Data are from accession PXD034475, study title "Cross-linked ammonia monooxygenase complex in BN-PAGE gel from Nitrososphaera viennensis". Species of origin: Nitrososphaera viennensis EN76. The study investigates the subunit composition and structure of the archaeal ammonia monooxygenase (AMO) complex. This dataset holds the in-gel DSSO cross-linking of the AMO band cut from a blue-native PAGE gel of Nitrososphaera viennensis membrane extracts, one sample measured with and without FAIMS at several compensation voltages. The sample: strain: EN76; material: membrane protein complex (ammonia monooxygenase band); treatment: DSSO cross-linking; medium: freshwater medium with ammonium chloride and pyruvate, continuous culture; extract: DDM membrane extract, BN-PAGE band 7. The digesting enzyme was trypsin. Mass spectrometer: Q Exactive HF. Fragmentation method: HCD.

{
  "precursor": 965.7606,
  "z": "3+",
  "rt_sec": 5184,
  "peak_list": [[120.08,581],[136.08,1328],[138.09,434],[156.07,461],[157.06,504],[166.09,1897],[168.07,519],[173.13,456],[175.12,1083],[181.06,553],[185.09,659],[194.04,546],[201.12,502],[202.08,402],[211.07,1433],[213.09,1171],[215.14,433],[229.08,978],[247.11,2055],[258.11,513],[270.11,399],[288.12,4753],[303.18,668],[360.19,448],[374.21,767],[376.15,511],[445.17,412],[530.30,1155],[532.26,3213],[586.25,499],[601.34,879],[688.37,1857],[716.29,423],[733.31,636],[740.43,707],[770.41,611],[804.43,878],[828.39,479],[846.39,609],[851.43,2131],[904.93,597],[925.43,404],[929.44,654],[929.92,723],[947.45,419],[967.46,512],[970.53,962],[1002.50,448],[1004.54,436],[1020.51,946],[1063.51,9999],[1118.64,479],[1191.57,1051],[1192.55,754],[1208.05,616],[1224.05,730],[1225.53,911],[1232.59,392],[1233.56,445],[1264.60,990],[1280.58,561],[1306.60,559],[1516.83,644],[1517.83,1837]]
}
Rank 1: LGDGNEFLTYDYNSDGAPDYSAGVAGAR (high)
Mods: none; Mass error: -1.1 ppm; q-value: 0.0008; From protein: Putative subtilase family protein (NVIE_029250, A0A060HNZ2); Location: 400-427; Organism: Nitrososphaera viennensis; Stretches of unproven order: L1-E6, Y10-D11, Y12-S14, G16-A17, P18-D19, G23-V24, G26-A27
Fragment annotation: y1 = 175.12; y3 = 303.18; y4 = 374.21; y6 = 530.30; y7 = 601.34; y8 = 688.37; y9 = 851.43; y11 = 1063.51; y11(2+) = 532.26; y13 = 1191.57; y14 = 1306.60; b6 = 586.25; b7 = 733.31; b8 = 846.39; b9 = 947.45; b11 = 1225.53; b7-17 = 716.29; b8-18 = 828.39; b9-18 = 929.44; internal-PD-28 = 185.09; internal-NS = 202.08; internal-PD = 213.09; internal-LT = 215.14; internal-PDY = 376.15; Imm-F = 120.08; Imm-Y = 136.08